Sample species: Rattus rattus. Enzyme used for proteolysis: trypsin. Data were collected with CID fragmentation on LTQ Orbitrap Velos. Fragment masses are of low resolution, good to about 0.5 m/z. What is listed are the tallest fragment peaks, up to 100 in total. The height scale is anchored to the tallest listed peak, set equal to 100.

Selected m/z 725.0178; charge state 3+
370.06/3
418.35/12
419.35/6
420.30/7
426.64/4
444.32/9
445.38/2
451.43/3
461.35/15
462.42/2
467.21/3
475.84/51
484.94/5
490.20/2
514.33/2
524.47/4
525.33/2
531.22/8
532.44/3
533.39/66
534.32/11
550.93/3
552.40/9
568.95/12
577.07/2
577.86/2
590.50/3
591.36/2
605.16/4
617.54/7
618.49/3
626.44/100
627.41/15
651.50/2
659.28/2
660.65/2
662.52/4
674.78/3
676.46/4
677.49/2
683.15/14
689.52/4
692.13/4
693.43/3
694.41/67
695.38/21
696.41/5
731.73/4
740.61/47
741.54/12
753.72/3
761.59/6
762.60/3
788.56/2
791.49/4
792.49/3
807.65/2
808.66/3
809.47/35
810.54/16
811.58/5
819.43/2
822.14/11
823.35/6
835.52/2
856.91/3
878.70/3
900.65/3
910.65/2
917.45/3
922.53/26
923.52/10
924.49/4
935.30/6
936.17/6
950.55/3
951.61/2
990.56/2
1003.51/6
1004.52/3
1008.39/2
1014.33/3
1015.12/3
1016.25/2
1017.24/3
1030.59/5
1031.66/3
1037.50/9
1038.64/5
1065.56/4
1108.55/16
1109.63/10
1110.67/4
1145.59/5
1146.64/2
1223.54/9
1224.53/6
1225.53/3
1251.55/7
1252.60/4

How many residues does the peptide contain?
15 residues long.

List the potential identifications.
- [iTRAQ8plex]-RPYNDDADIDYINER [0.99]

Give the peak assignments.
694.41 -> y5; 809.47 -> y6; 922.53 -> y7; 1037.50 -> y8; 1108.55 -> y9; 1223.54 -> y10; 856.91 -> y14++; 461.35 -> b1; 835.52 -> b4; 950.55 -> b5; 475.84 -> b5++; 1065.56 -> b6; 533.39 -> b6++; 568.95 -> b7++; 1251.55 -> b8; 626.44 -> b8++; 683.15 -> b9++; 740.61 -> b10++; 822.14 -> b11++; 514.33 -> y4-NH3; 693.43 -> a3; 418.35 -> b4++ or y3; 462.42 -> b1 isotope; 695.38 -> y5 isotope; 810.54 -> y6 isotope; 923.52 -> y7 isotope; 951.61 -> b5 isotope; 1038.64 -> y8 isotope; 1109.63 -> y9 isotope; 1224.53 -> y10 isotope; 1252.60 -> b8 isotope

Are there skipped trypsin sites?
None were missed.

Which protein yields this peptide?
Pre-mRNA-splicing factor SYF2 (Syf2, Q4QRB2, Rattus norvegicus), residues 199 to 213.